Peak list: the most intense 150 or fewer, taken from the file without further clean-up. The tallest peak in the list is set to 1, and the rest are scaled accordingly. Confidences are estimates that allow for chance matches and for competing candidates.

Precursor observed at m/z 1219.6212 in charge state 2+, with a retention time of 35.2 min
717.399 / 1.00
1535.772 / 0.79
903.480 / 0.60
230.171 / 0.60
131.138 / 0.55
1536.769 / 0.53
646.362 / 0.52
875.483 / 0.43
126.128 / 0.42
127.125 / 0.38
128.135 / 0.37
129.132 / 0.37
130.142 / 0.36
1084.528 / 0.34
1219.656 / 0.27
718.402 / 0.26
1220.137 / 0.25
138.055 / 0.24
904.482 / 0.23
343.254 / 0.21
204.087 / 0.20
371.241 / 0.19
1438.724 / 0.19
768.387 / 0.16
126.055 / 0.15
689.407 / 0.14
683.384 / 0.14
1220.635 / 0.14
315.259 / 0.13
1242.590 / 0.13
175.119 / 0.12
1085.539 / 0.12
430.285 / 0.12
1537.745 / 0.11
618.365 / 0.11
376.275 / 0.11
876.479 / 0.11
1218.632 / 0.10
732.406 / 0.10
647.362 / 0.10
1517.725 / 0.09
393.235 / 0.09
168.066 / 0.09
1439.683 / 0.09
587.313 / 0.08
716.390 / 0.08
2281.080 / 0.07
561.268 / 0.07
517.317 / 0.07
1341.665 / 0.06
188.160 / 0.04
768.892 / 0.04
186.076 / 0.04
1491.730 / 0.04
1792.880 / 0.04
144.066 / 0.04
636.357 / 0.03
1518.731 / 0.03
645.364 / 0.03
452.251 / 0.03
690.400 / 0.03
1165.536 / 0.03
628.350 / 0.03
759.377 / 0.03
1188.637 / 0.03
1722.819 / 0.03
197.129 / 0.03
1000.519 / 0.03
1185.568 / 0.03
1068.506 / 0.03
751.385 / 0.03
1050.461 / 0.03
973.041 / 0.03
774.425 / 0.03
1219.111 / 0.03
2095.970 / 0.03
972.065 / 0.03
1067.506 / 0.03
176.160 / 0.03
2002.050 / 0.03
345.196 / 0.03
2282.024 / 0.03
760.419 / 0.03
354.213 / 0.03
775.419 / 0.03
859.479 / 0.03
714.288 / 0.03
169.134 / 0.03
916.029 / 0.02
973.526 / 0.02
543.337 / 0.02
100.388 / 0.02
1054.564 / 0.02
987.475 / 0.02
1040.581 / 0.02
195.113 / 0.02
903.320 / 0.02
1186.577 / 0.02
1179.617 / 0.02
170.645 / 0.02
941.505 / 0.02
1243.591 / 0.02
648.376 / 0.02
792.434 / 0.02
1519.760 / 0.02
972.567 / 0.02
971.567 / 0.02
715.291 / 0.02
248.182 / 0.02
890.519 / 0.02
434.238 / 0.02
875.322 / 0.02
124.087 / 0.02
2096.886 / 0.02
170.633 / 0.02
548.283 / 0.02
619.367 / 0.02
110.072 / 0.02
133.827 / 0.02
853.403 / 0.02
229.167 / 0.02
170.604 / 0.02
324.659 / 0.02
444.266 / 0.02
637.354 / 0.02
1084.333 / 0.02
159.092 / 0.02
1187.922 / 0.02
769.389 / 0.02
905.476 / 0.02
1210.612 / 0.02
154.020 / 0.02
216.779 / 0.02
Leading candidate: (tmt)-ISSEAWPPVGTPPSSESEPVR
Assignment confidence: 0.99
Other contenders: none close
Chemical formula: C105[13C]4H169N26[15N]O36; Theoretical neutral mass: 2437.2328 Da; Error: -2.0 ppm; Matched intensity: 72%; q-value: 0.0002; Observed mass: 2437.228 Da; Residues whose order the peaks leave open: P13-E16, S17-E18, P19-V20
Peak annotations: y1+ +R = 175.119, y3+ +PV = 371.241, y5+ +SE = 587.313, y9+ = 987.475, y10+ +P = 1084.528, y11+ +T = 1185.568, y12+ +G = 1242.590, y13+ +V = 1341.665, y14+ +P = 1438.724, y15+ +P = 1535.772, y15++ = 768.387, y17+ +AW = 1792.880, y20+ +SSE = 2095.970, b1+ +(tmt)-I = 343.254, b2+ +S = 430.285, b3+ +S = 517.317, b4+ +E = 646.362, b5+ +A = 717.399, b6+ +W = 903.480, b7+ +P = 1000.519, y3-NH3+ = 354.213, y10-NH3+ = 1067.506, y15-H2O++ = 759.377, b4-H2O+ = 628.350, a1+ = 315.259, a4+ = 618.365, a5+ = 689.407, a6+ = 875.483, precursor-H2O++ = 1210.612, internal PV-CO = 169.134, internal PP = 195.113, internal PV = 197.129, internal PPVGT = 452.251, imm W = 159.092, intact tag = 230.171, reporter ion = 126.128, reporter ion = 127.125, reporter ion = 128.135, reporter ion = 129.132, reporter ion = 130.142, reporter ion = 131.138, a4+ isotope = 619.367, b4+ isotope = 647.362, b5+ isotope = 718.402, y15++ isotope = 768.892, y15++ 2nd isotope = 769.389, a6+ isotope = 876.479, b6+ isotope = 904.482, y10-NH3+ isotope = 1068.506, y10+ isotope = 1085.539, y11+ isotope = 1186.577, y12+ isotope = 1243.591, y15+ isotope = 1536.769

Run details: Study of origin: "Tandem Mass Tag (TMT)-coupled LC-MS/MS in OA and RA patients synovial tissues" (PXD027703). Organism of origin: Homo sapiens. Conditions of this sample: run type: fraction series; material: synovial tissue; mixed groups: rheumatoid arthritis pools and osteoarthritis pools; extract: high pH reversed-phase peptide fraction. Cleaved with trypsin. Spectra from Q Exactive, fragmentation method HCD.